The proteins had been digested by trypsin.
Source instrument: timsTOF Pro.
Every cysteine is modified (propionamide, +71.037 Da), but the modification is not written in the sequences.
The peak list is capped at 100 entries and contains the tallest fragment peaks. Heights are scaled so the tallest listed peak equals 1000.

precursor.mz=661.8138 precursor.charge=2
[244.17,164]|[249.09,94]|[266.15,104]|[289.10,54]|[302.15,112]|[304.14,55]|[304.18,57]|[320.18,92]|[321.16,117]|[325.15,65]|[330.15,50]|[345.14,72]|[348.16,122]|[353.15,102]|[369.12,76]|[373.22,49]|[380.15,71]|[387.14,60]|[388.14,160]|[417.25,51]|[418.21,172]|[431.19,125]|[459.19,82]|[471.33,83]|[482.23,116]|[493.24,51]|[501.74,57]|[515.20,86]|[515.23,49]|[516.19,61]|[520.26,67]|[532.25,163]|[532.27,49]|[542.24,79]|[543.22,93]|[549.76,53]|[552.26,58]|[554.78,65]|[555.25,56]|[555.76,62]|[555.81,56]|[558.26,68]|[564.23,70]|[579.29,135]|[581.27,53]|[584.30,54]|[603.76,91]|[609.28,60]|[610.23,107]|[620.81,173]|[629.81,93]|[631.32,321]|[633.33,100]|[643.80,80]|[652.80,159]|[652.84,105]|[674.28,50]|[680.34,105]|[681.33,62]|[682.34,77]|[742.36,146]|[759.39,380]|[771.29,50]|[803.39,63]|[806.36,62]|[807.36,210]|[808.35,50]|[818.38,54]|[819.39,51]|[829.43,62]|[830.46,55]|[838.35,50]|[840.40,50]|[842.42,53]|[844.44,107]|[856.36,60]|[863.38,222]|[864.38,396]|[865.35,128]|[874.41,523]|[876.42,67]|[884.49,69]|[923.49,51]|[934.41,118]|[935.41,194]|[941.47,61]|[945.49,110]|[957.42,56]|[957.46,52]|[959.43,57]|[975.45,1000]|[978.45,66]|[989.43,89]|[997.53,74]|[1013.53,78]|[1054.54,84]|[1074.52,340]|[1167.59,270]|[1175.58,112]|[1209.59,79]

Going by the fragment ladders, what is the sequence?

Taking the precursor at m/z 661.8138 with its charge of 2+, we get a neutral mass of 1321.613 Da.

The y ions, taken from the C-terminus, build up from water plus a proton (19.018):
y2 244.17: +225.15 = a gap that could be K + P
y3 418.21: +174.04 = C(+71.04)
y4 532.25: +114.04 = N
y5 631.32: +99.07 = V
y6 759.39: +128.07 = Q
y7 874.41: +115.02 = D
y8 975.45: +101.04 = T
y9 1074.52: +99.07 = V
y10 1175.58: +101.06 = T
Last y ion to MH+: 147.04 = M(+15.99)

b series read N-terminus first; origin at a proton (1.007):
b2 249.09: +248.08 = a gap that could be M(+15.99) + T
b3 348.16: +99.07 = V
b5 564.23: +216.07 = a gap that could be D + T, or E + S

Partial sequence: M(ox)TVTDQVNC[225.15].

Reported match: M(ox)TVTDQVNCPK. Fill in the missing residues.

The gap of 225.15 is PK, calculated 225.148.
Peptide mass: 1321.601 Da (calculated).

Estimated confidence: 99%
Assigned peaks:
y2	244.17
y3	418.21
y4	532.25
y5	631.32
y6	759.39
y7	874.41
y8	975.45
y9	1074.52
y10	1175.58
b2	249.09
b3	348.16
b5	564.23
y4-NH3	515.23
y6-NH3	742.36
y8-H2O	957.46
y10-H2O++	579.29
b3-H2O	330.15
b4-H2O	431.19
b6-H2O	674.28
prec-CH4SO++	629.81
prec-H2O++	652.80
internal TDQ	345.14
Probably co-isolated: DPCAGPVCDCK (2+, m/z 660.78): y2 321.16, y4 610.23, y6 806.36, y7 863.38, y8 934.41